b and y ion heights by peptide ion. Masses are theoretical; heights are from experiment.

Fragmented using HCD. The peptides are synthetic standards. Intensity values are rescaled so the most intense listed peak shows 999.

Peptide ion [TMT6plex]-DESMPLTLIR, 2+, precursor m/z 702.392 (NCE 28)
(175.119 : 999) = y1
(288.203 : 70) = y2
(345.197 : 549) = b1
(401.287 : 50) = y3
(474.240 : 500) = b2
(502.335 : 40) = y4
(561.272 : 180) = b3
(692.312 : 659) = b4
(712.472 : 410) = y6
(843.512 : 120) = y7
(902.449 : 210) = b6
(930.544 : 360) = y8
(1003.497 : 230) = b7
(1059.587 : 280) = y9
(1116.581 : 270) = b8
(1229.665 : 340) = b9

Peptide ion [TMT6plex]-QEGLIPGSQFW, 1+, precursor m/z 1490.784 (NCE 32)
(352.166 : 30) = y2
(358.229 : 90) = b1
(487.271 : 120) = b2
(544.293 : 170) = b3
(657.377 : 999) = b4
(721.330 : 280) = y6
(770.461 : 989) = b5
(834.414 : 20) = y7
(867.514 : 20) = b6
(924.535 : 50) = b7
(1011.567 : 60) = b8
(1139.626 : 90) = b9
(1286.694 : 80) = b10

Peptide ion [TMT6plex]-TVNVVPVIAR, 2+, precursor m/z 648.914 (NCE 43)
(175.119 : 999) = y1
(246.156 : 150) = y2
(331.218 : 559) = b1
(359.240 : 90) = y3
(430.286 : 260) = b2
(458.309 : 30) = y4
(544.329 : 939) = b3
(555.361 : 450) = y5
(643.398 : 979) = b4
(654.430 : 210) = y6
(742.466 : 749) = b5
(753.498 : 120) = y7
(839.519 : 50) = b6
(867.541 : 230) = y8
(938.587 : 90) = b7
(966.609 : 200) = y9
(1122.708 : 40) = b9

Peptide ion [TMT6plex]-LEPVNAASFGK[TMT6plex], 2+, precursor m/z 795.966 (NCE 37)
(343.254 : 490) = b1
(376.276 : 160) = y1
(433.297 : 310) = y2
(472.297 : 999) = b2
(569.350 : 100) = b3
(580.366 : 200) = y3
(667.398 : 370) = y4
(668.418 : 180) = b4
(738.435 : 260) = y5
(782.461 : 200) = b5
(809.472 : 170) = y6
(853.498 : 140) = b6
(923.515 : 240) = y7
(924.535 : 170) = b7
(1011.567 : 90) = b8
(1022.583 : 50) = y8
(1119.636 : 599) = y9
(1158.636 : 40) = b9
(1215.657 : 30) = b10
(1248.679 : 140) = y10

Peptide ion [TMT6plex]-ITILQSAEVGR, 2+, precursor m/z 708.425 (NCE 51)
(175.119 : 739) = y1
(232.140 : 220) = y2
(331.209 : 370) = y3
(343.254 : 779) = b1
(444.302 : 999) = b2
(460.251 : 50) = y4
(531.289 : 60) = y5
(557.386 : 749) = b3
(618.321 : 80) = y6
(670.470 : 380) = b4
(746.379 : 30) = y7
(798.529 : 120) = b5
(859.463 : 30) = y8
(885.561 : 30) = b6
(972.547 : 20) = y9
(1073.595 : 20) = y10

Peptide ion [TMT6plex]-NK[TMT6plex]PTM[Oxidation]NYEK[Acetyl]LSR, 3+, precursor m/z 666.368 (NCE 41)
(175.119 : 999) = y1
(262.151 : 250) = y2
(273.174 : 40) = y4^2+
(344.213 : 899) = b1
(351.239 : 809) = b2^2+
(375.235 : 180) = y3
(399.766 : 80) = b3^2+
(450.289 : 300) = b4^2+
(523.807 : 50) = b5^2+
(545.341 : 759) = y4
(580.829 : 70) = b6^2+
(662.360 : 70) = b7^2+
(674.383 : 270) = y5
(701.471 : 170) = b2
(726.881 : 70) = b8^2+
(837.446 : 140) = y6
(868.476 : 60) = b10^2+
(951.489 : 190) = y7
(1622.861 : 60) = b9

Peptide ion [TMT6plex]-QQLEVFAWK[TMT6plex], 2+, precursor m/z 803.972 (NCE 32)
(358.229 : 839) = b1
(376.276 : 889) = y1
(486.287 : 729) = b2
(562.355 : 749) = y2
(599.371 : 470) = b3
(633.392 : 559) = y3
(728.414 : 999) = b4
(780.461 : 859) = y4
(827.482 : 779) = b5
(879.529 : 480) = y5
(974.551 : 609) = b6
(1008.572 : 460) = y6
(1045.588 : 689) = b7
(1121.656 : 320) = y7
(1231.667 : 240) = b8
(1249.714 : 410) = y8

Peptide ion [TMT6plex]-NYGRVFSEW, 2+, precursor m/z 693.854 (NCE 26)
(205.097 : 130) = y1
(334.140 : 30) = y2
(344.213 : 100) = b1
(360.703 : 90) = b4^2+
(410.237 : 30) = b5^2+
(421.172 : 20) = y3
(483.772 : 70) = b6^2+
(507.276 : 40) = b2
(527.288 : 80) = b7^2+
(564.298 : 20) = b3
(568.240 : 20) = y4
(591.809 : 999) = b8^2+
(720.399 : 30) = b4
(880.431 : 100) = y7
(966.536 : 30) = b6
(1043.495 : 100) = y8
(1053.568 : 20) = b7
(1182.610 : 70) = b8

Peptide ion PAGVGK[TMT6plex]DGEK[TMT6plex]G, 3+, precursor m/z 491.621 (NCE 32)
(169.097 : 180) = b2
(226.119 : 140) = b3
(325.187 : 40) = b4
(427.750 : 40) = b7^2+
(433.297 : 90) = y2
(520.782 : 20) = b9^2+
(546.327 : 60) = y6^2+
(562.340 : 30) = y3
(574.837 : 749) = y7^2+
(619.361 : 200) = y4
(624.372 : 130) = y8^2+
(652.882 : 999) = y9^2+
(688.401 : 869) = y10^2+
(734.388 : 110) = y5

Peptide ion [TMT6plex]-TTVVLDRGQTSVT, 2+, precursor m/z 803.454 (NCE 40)
(120.066 : 50) = y1
(219.134 : 60) = y2
(331.218 : 539) = b1
(432.266 : 709) = b2
(507.811 : 110) = b7^2+
(531.334 : 919) = b3
(536.322 : 40) = b8^2+
(630.402 : 999) = b4
(650.875 : 50) = b10^2+
(694.391 : 60) = b11^2+
(743.486 : 470) = b5
(743.925 : 40) = b12^2+
(748.395 : 599) = y7
(858.513 : 320) = b6
(863.422 : 350) = y8
(976.506 : 100) = y9
(1071.636 : 30) = b8
(1075.574 : 80) = y10
(1174.643 : 70) = y11
(1275.690 : 140) = y12
(1300.742 : 30) = b10
(1387.774 : 50) = b11